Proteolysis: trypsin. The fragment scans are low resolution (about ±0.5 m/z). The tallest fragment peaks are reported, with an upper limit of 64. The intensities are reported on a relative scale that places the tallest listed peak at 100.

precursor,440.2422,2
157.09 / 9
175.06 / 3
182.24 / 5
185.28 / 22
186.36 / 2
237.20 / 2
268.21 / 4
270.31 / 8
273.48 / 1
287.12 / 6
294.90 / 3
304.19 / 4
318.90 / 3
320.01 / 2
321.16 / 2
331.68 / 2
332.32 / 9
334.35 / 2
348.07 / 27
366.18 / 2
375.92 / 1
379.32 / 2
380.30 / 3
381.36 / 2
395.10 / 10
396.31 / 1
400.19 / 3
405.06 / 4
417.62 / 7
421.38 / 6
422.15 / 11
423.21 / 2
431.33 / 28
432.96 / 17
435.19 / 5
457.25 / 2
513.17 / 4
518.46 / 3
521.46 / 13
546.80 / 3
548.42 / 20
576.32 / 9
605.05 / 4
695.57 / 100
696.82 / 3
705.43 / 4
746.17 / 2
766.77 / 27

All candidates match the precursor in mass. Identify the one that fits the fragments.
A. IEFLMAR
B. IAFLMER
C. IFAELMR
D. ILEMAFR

B, which is IAFLMER.

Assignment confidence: 99%
Peak identities:
mz,ion
157.09,a2+ or y1-H2O+
175.06,y1+
185.28,b2+
332.32,b3+
431.33,parent-H2O++
435.19,y3+
548.42,y4+
576.32,b5+
695.57,y5+
705.43,b6+
766.77,y6+